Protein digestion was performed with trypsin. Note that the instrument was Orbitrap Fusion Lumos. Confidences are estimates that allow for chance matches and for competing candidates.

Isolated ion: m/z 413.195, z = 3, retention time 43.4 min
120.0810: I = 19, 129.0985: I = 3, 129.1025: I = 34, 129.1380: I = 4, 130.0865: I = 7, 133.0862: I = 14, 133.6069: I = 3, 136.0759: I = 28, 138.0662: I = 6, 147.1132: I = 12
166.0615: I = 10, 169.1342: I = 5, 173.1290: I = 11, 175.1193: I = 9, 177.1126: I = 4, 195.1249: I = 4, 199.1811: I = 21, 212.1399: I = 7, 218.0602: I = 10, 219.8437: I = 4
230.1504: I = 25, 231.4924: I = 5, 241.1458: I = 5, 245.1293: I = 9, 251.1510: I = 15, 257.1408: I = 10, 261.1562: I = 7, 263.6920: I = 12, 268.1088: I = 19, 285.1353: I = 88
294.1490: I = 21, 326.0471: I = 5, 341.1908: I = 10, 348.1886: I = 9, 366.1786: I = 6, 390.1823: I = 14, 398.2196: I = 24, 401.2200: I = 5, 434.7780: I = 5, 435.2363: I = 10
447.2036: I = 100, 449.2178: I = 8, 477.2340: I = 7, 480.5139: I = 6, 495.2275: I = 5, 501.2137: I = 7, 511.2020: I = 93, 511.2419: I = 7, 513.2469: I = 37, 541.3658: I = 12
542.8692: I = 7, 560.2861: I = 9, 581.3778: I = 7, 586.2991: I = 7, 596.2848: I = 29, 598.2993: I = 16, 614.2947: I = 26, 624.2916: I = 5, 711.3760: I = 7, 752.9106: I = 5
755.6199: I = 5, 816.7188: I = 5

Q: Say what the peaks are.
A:
| m/z | ion |
|---|---|
| 147.1132 | y1 +K |
| 294.1490 | y2 +M[Oxidation] |
| 511.2020 | y4 +GC[Carbamidomethyl] |
| 624.2916 | y5 +I |
| 285.1353 | b2 +FH |
| 398.2196 | b3 +L |
| 513.2469 | b4 +D |
| 614.2947 | b5 +T |
| 129.1025 | y1-H2O |
| 130.0865 | y1-NH3 |
| 230.1504 | y2-CH4SO |
| 390.1823 | y3-CH4SO |
| 447.2036 | y4-CH4SO |
| 560.2861 | y5-CH4SO |
| 596.2848 | b5-H2O |
| 257.1408 | a2 |
| 586.2991 | a5 |
| 218.0602 | internal-GC[Carbamidomethyl] |
| 251.1510 | internal-HL |
| 366.1786 | internal-HLD |
| 120.0810 | immonium F |

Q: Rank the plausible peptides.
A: FHLDTIGC[Carbamidomethyl]M[Oxidation]K
Reliability: 99%